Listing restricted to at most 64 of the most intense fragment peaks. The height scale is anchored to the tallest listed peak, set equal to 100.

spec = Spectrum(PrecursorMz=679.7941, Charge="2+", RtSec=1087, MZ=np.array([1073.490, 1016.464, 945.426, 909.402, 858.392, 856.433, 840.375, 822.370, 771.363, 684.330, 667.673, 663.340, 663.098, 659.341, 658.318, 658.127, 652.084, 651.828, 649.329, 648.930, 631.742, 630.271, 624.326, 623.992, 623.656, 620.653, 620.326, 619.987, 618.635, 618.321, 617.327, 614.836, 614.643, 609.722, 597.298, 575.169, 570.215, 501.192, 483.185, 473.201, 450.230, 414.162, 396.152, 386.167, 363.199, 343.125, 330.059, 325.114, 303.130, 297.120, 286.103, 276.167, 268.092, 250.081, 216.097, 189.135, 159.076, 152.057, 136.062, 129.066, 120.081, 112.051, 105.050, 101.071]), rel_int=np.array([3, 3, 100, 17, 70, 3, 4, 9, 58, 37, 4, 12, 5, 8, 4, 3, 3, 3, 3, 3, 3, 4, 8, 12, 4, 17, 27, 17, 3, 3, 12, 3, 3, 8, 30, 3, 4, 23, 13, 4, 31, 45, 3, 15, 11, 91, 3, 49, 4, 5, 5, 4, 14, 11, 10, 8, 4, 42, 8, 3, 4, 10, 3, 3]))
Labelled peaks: 945.426 is y9, 343.125 is b4, 858.392 is y8, 771.363 is y7, 325.114 is b4-H2O, 414.162 is b5, 684.330 is y6, 450.230 is y4, 597.298 is y5, 501.192 is b6, 386.167 is a5, 268.092 is b3-H2O, 483.185 is b6-H2O, 363.199 is y3, 216.097 is internal SGA, 189.135 is y1, 286.103 is b3, 570.215 is b7-H2O, 120.081 is Imm-F, 303.130 is internal SSGA, 276.167 is y2, 473.201 is a6, 159.076 is internal AS, 101.071 is Imm-Q, 1073.490 is y11, 1016.464 is y10, 129.066 is internal GA, 396.152 is b5-H2O
Likeliest peptide: (pyro)-QSSGASSSSFSSSR(me), probability 0.99
PTMs: cyclisation to pyroglutamate on the N-terminus and methylation on R14 | Precursor mass error: -0.7 ppm | Backbone bonds with an ion: 11 of 13 | Protein: ATP-dependent RNA helicase DDX3X (DDX3X, O00571) | Taxon: Homo sapiens | Observed mass: 1357.574 Da | Order not fixed by the main ion series: Q1-S3

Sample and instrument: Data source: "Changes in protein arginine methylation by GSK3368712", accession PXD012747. Derived from Homo sapiens. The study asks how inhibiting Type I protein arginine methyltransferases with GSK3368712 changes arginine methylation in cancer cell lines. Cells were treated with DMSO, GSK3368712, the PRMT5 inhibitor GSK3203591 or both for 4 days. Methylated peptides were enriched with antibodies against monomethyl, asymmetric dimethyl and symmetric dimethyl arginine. The digesting enzyme was trypsin. Precursors were fragmented using HCD.